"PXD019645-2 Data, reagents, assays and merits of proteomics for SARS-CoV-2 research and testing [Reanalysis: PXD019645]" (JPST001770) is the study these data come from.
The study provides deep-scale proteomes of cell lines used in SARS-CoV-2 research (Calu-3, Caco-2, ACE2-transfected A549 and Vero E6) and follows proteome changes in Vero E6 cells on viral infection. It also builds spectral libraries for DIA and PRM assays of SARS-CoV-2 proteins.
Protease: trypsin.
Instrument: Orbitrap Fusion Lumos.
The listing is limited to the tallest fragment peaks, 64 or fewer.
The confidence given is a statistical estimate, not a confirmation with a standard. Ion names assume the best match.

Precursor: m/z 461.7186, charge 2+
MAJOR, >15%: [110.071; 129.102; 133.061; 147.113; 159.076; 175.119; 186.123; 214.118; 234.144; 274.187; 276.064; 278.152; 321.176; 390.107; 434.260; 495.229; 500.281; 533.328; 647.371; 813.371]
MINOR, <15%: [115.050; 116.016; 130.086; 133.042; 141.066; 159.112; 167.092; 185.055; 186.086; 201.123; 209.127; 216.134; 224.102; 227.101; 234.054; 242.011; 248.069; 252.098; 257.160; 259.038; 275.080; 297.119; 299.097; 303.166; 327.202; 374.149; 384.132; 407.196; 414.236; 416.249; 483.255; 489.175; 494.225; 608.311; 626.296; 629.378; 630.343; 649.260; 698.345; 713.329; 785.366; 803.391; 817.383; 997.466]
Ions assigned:
y1-H2O: 129.102
y1-NH3: 130.086
imm(C(cam)): 133.042
y1: 147.113
internal NV-CO: 186.123
internal IS: 201.123
internal NV: 214.118
y2-H2O: 216.134
y2: 234.144
a2: 248.069
internal C[Carbamidomethyl]N: 275.080
b2: 276.064
y3-H2O: 303.166
y3: 321.176
internal NVI: 327.202
internal C[Carbamidomethyl]NV: 374.149
b3: 390.107
internal NVIS: 414.236
y4-H2O: 416.249
y4: 434.260
b4: 489.175
y5: 533.328
y6-NH3: 630.343
y6: 647.371
Leading candidate: DC[Carbamidomethyl]NVISSK
Match probability: 99%
Elemental formula: C36H63N11O15S
Calculated monoisotopic mass: 921.4226 Da
Precursor mass error: +0.1 ppm
Explained intensity: 52%
Bond coverage: 6 of 7
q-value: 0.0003
Observed mass: 921.423 Da
Residues the ladder does not order: D1-C2